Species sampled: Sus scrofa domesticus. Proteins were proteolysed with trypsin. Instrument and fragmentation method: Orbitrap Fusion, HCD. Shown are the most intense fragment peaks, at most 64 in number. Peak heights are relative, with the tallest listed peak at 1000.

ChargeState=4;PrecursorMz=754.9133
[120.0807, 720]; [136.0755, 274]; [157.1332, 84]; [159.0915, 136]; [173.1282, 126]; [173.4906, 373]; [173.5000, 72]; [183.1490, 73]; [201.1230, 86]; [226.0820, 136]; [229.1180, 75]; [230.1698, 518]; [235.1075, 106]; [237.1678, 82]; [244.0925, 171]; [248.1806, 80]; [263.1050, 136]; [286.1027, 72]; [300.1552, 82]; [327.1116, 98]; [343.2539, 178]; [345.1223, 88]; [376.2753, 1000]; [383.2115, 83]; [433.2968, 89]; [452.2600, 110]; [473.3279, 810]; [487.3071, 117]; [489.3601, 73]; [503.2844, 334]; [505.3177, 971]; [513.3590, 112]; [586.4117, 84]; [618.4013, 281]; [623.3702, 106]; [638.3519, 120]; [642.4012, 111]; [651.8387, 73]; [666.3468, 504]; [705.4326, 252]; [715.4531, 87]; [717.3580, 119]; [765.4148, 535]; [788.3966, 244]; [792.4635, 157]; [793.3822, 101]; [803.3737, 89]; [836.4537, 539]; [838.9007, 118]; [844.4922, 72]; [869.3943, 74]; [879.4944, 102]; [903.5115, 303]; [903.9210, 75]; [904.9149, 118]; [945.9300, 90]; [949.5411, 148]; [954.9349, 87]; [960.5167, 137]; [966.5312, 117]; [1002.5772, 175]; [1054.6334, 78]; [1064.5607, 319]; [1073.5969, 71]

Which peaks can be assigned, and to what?
376.2753 is y(1) +K[TMT6plex], 473.3279 is y(2) +P, 237.1678 is y(2) 2+, 586.4117 is y(3) +L, 715.4531 is y(4) +E, 844.4922 is y(5) +E, 1054.6334 is y(7) +PL, 343.2539 is b(1) +[TMT6plex]-L, 513.3590 is b(3) +VA, 642.4012 is b(4) +E, 903.5115 is b(6) +NF, 1002.5772 is b(7) +V, 300.1552 is internal VAE, 327.1116 is internal PSC[Carbamidomethyl]-H2O, 345.1223 is internal PSC[Carbamidomethyl], 120.0807 is immonium F, 230.1698 is whole tag

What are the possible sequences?
[TMT6plex]-LVAENFVSESLSIPSC[Carbamidomethyl]PLEELPK[TMT6plex] - very high, 99%